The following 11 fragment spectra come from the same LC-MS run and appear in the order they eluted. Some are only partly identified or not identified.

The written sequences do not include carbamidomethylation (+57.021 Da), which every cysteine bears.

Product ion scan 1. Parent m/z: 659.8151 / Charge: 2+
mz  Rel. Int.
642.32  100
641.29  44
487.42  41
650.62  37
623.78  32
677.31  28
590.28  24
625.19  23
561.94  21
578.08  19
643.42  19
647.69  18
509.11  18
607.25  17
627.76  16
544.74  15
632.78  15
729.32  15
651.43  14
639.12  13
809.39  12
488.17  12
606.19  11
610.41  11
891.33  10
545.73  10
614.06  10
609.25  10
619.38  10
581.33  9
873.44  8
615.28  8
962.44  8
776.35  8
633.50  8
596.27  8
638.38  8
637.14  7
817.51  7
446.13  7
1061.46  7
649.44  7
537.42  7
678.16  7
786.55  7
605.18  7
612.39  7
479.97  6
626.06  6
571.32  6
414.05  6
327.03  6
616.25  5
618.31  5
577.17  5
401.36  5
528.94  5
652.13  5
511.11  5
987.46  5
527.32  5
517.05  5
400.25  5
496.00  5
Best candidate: GAEVADVSGSGGNAK (99%)
Backbone bonds with an ion: 7 of 14; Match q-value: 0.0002; Measured neutral mass: 1317.616 Da; Stretches of unproven order: G1-E3, G9-G12, N13-K15
Ion assignments:
| m/z | ion |
|---|---|
| 400.25 | a5 |
| 590.28 | y7 |
| 642.32 | b7 |
| 643.42 | b7 isotope |
| 650.62 | p-H2O²⁺ |
| 677.31 | y8 |
| 678.16 | y8 isotope |
| 729.32 | b8 |
| 776.35 | y9 |
| 873.44 | b10 or y10-H2O |
| 891.33 | y10 |
| 962.44 | y11 |
| 987.46 | b12 |
| 1061.46 | y12 |

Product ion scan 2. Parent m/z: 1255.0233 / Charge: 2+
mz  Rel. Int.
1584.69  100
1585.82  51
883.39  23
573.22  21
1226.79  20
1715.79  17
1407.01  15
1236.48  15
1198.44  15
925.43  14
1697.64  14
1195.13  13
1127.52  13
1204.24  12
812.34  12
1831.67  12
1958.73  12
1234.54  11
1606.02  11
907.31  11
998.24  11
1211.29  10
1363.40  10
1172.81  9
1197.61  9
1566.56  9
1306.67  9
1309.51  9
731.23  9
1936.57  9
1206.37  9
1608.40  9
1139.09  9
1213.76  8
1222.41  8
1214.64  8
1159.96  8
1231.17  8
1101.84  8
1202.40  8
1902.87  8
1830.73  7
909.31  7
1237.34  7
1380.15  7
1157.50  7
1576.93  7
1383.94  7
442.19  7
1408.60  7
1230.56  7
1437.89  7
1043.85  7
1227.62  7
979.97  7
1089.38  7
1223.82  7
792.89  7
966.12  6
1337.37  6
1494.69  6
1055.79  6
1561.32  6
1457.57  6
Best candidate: MYQGAGADMPGGMDEDAPAASGGAGPK (90%)
Backbone bonds with an ion: 10 of 26; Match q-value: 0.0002; Measured neutral mass: 2508.032 Da; Stretches of unproven order: M1-Q3, G4-A5, G6-A7, P10-D14, P18-A20, S21-K27
Ion assignments:
| m/z | ion |
|---|---|
| 573.22 | y7 |
| 792.89 | y18²⁺ |
| 812.34 | y10 |
| 883.39 | y11 |
| 907.31 | b9-H2O |
| 925.43 | b9 |
| 979.97 | y22²⁺ |
| 998.24 | y12 |
| 1043.85 | y24²⁺ |
| 1127.52 | y13 |
| 1494.69 | b15-NH3 |
| 1566.56 | y18-H2O |
| 1584.69 | y18 |
| 1585.82 | y18 isotope |
| 1608.40 | b16-H2O |
| 1697.64 | b17 |
| 1715.79 | y19 |
| 1830.73 | y20 |
| 1936.57 | b20 |
| 1958.73 | y22 |

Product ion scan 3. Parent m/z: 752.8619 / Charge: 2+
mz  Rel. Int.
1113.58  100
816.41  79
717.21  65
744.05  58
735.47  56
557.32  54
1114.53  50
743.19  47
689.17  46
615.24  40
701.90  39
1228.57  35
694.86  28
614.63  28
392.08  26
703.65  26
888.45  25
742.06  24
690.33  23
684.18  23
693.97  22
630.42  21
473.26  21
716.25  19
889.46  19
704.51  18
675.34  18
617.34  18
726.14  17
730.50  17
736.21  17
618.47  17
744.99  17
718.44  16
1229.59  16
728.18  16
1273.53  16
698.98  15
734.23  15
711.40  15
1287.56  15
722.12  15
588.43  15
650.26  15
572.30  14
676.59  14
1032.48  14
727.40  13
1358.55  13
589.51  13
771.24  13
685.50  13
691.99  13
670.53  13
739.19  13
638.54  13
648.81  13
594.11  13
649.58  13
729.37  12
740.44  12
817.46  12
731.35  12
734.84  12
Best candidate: FEDPAEGEDALIAK (99%)
Backbone bonds with an ion: 7 of 13; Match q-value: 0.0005; Measured neutral mass: 1503.709 Da; Stretches of unproven order: F1-E2, P4-A5, G7-E8, D9-I12
Ion assignments:
| m/z | ion |
|---|---|
| 392.08 | b3 |
| 473.26 | y9²⁺ |
| 557.32 | y11²⁺ |
| 615.24 | y12²⁺ |
| 630.42 | y6 |
| 689.17 | b6 |
| 690.33 | b6 isotope |
| 728.18 | b7-H2O |
| 744.05 | p-H2O²⁺ |
| 816.41 | y8 |
| 817.46 | y8 isotope |
| 1113.58 | y11 |
| 1114.53 | y11 isotope |
| 1228.57 | y12 |
| 1229.59 | y12 isotope |
| 1287.56 | b12 |
| 1358.55 | b13 |

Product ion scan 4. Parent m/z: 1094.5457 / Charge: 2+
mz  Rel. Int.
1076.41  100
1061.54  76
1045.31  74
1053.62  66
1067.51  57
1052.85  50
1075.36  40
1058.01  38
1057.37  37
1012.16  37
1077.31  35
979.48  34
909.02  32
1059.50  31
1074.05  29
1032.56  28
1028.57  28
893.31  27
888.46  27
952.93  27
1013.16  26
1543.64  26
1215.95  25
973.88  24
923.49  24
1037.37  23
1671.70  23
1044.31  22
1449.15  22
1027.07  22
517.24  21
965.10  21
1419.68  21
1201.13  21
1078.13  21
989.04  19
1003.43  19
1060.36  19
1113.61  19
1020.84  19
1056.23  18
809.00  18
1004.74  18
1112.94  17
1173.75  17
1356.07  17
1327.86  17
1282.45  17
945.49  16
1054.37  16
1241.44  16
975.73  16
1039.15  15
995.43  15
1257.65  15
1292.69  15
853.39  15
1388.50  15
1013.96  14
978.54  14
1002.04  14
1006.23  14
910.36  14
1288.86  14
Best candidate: VVSAAGGGAVMDDIASAAQPTTAK (90%)
Backbone bonds with an ion: 8 of 23; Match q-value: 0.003; Measured neutral mass: 2187.077 Da; Stretches of unproven order: S3-V10, D13-I14, A15-A18, P20-K24
Ion assignments:
| m/z | ion |
|---|---|
| 517.24 | y5 |
| 945.49 | y10 |
| 995.43 | y22²⁺ |
| 1045.31 | y23²⁺ |
| 1173.75 | y12 |
| 1288.86 | y13 |
| 1419.68 | y14 |
| 1543.64 | b18 |
| 1671.70 | b19 |

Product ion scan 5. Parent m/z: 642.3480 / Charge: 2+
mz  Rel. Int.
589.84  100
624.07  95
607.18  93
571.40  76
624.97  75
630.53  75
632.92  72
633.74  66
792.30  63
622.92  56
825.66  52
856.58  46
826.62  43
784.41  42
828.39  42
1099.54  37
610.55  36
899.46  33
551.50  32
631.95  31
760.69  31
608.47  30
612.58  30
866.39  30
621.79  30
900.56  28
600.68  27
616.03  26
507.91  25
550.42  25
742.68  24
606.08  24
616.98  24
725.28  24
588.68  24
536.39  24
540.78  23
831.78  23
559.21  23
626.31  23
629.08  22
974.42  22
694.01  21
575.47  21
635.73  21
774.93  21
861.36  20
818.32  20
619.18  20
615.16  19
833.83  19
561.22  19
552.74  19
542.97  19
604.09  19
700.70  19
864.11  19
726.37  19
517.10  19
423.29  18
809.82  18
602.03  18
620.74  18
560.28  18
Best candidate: ALAEAYELIYK (90%)
Backbone bonds with an ion: 7 of 10; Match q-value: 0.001; Measured neutral mass: 1282.681 Da; Stretches of unproven order: A1-L2, A3-E4, Y10-K11
Ion assignments:
| m/z | ion |
|---|---|
| 423.29 | y3 |
| 536.39 | y4 |
| 550.42 | y9²⁺ |
| 619.18 | b6 |
| 828.39 | y6 |
| 861.36 | b8 |
| 899.46 | y7 |
| 974.42 | b9 |
| 1099.54 | y9 |

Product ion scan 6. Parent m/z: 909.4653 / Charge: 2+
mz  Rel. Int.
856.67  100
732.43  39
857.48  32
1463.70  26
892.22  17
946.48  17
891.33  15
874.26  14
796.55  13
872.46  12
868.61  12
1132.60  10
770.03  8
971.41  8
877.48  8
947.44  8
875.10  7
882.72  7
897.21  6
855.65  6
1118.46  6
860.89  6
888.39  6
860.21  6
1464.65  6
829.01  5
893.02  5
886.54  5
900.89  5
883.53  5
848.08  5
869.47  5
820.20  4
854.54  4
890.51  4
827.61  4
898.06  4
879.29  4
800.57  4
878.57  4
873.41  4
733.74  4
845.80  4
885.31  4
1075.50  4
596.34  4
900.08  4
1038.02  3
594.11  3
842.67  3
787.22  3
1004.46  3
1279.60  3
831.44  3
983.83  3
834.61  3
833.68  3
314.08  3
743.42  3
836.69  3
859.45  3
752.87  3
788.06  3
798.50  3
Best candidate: ILQPSFGEPGQCFPLK (90%)
Backbone bonds with an ion: 6 of 15; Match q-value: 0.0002; Measured neutral mass: 1816.916 Da; Stretches of unproven order: P4-S5, P9-K16
Ion assignments:
| m/z | ion |
|---|---|
| 732.43 | y13²⁺ |
| 743.42 | b7 |
| 796.55 | y14²⁺ |
| 831.44 | y7-H2O |
| 854.54 | b8-H2O |
| 872.46 | b8 |
| 873.41 | b8 isotope |
| 946.48 | y8 |
| 947.44 | y8 isotope |
| 1075.50 | y9 |
| 1132.60 | y10 |
| 1279.60 | y11 |
| 1463.70 | y13 |
| 1464.65 | y13 isotope |

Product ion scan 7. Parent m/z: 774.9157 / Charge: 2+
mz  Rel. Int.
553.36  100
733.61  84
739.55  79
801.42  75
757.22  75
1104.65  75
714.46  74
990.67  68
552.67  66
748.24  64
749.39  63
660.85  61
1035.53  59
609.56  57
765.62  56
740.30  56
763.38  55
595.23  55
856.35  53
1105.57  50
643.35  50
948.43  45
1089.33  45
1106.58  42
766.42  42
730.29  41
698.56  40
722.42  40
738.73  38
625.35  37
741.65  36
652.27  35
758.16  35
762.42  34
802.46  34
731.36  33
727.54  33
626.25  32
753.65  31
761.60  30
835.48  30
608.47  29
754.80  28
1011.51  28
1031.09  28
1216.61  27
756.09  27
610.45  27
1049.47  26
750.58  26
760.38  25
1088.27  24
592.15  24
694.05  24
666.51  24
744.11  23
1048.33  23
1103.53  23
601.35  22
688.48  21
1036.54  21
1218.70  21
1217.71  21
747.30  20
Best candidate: SEILASFSPESLLR (99%)
Backbone bonds with an ion: 5 of 13; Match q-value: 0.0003; Measured neutral mass: 1547.817 Da; Stretches of unproven order: S1-L4, P9-R14
Ion assignments:
| m/z | ion |
|---|---|
| 601.35 | b6 |
| 714.46 | y6 |
| 801.42 | y7 |
| 802.46 | y7 isotope |
| 835.48 | b8 |
| 948.43 | y8 |
| 1035.53 | y9 |
| 1036.54 | y9 isotope |
| 1106.58 | y10 |

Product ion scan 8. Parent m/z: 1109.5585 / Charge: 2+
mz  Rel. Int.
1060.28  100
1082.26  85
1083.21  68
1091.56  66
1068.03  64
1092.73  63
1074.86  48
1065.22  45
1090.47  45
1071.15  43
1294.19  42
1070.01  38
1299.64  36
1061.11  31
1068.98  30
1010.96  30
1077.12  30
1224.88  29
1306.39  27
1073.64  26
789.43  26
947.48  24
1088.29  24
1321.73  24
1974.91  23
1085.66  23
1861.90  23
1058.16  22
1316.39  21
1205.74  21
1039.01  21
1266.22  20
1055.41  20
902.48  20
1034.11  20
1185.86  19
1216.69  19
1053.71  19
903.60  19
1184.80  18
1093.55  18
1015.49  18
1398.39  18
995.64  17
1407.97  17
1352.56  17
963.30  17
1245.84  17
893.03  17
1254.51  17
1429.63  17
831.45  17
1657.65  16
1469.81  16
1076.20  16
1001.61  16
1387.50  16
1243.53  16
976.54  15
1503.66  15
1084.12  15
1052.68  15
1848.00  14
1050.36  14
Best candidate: SALVASDAEEDDILDLGFLPK (90%)
Backbone bonds with an ion: 10 of 20; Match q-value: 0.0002; Measured neutral mass: 2217.102 Da; Stretches of unproven order: S1-V4, A5-A8, D15-L16, G17-F18, P20-K21
Ion assignments:
| m/z | ion |
|---|---|
| 789.43 | y7 |
| 902.48 | y8 |
| 1015.49 | y9 |
| 1088.29 | b11 |
| 1245.84 | y11 |
| 1316.39 | b13 |
| 1429.63 | b14 |
| 1503.66 | y13 |
| 1657.65 | b16 |
| 1848.00 | y17 |
| 1861.90 | b18 |
| 1974.91 | b19 |

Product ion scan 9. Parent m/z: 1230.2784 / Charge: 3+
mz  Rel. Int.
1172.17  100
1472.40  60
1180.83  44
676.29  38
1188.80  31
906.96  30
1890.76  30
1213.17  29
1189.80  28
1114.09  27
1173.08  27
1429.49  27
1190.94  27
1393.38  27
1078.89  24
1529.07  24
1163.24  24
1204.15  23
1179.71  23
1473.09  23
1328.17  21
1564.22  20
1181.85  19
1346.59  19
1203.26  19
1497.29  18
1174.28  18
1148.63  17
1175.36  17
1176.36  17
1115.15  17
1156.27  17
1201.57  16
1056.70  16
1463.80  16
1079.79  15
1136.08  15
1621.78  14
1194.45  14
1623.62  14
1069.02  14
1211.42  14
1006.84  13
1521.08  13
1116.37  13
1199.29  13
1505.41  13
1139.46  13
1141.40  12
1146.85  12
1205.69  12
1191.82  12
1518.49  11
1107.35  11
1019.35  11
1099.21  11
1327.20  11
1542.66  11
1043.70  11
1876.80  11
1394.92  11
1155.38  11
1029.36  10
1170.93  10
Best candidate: IMDSDALSADDLVGEACIPLEAVLQEGSLPPAVHR (90%)
Backbone bonds with an ion: 10 of 34; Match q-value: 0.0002; Measured neutral mass: 3687.813 Da; Stretches of unproven order: I1-S4, S8-A9, D11-V13, G14-A16, C17-I18, P19-L29, P30-R35
Ion assignments:
| m/z | ion |
|---|---|
| 676.29 | y6 |
| 906.96 | y17²⁺ |
| 1019.35 | b10 |
| 1043.70 | y19²⁺ |
| 1172.17 | y22²⁺ |
| 1346.59 | b13 |
| 1393.38 | y26²⁺ |
| 1472.40 | y28²⁺ |
| 1529.07 | y29²⁺ |
| 1564.22 | y30²⁺ |
| 1621.78 | y31²⁺ |
| 1876.80 | b18 |

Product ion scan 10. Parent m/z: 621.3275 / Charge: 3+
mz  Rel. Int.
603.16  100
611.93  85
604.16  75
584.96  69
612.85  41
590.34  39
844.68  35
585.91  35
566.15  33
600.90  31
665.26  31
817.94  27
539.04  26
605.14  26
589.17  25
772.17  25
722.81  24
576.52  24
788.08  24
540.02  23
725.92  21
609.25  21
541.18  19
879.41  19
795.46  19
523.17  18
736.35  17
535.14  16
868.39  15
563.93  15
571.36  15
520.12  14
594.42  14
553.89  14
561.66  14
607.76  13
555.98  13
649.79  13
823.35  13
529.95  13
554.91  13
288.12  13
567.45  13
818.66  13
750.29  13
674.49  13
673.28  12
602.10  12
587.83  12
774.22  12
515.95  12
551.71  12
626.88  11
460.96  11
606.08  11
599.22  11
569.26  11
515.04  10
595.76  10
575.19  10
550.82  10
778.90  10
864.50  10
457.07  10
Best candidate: NLANPTALMLSAVM(ox)MLR (55%); or NLANPTALMLSAVMM(ox)LR (35%)
Measured neutral mass: 1860.961 Da
Ion assignments for the first candidate:
| m/z | ion |
|---|---|
| 288.12 | y2 |
| 563.93 | b11²⁺ |
| 566.15 | y4 |
| 590.34 | b12-H2O²⁺ or y10²⁺ |
| 599.22 | b12²⁺ |
| 665.26 | y5 |
| 736.35 | y6 |
| 788.08 | b15²⁺ |
| 795.46 | b8 |
| 817.94 | y15²⁺ |
| 823.35 | y7 |
| 844.68 | b16²⁺ |

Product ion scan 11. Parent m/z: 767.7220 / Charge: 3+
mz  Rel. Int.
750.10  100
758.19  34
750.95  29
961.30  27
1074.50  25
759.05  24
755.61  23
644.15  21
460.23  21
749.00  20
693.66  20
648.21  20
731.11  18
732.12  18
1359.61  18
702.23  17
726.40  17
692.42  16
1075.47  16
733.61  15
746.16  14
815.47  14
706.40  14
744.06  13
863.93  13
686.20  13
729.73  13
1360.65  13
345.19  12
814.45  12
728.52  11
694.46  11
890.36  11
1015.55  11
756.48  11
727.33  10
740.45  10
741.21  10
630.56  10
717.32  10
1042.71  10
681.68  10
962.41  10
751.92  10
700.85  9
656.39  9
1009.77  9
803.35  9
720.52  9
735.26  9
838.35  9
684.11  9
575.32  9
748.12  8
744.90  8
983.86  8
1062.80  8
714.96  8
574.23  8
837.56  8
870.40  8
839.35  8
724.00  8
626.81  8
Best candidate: IVEGDINEMEGVVLEVEDIAK (90%)
Backbone bonds with an ion: 8 of 20; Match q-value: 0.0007; Measured neutral mass: 2300.144 Da; Stretches of unproven order: I1-I6, N7-E8, M9-V12, E17-I19, A20-K21
Ion assignments:
| m/z | ion |
|---|---|
| 575.32 | y5 |
| 644.15 | b12²⁺ |
| 656.39 | y6-H2O |
| 693.66 | b13²⁺ |
| 750.10 | b14²⁺ |
| 803.35 | y7 |
| 814.45 | b15²⁺ |
| 838.35 | y15²⁺ |
| 863.93 | b16²⁺ |
| 870.40 | b8 |
| 1015.55 | y9 |
| 1042.71 | b19²⁺ |

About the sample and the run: Protein digestion was performed with trypsin. Peptide fragmentation: CID. Expect fragment mass errors of up to 0.5 m/z.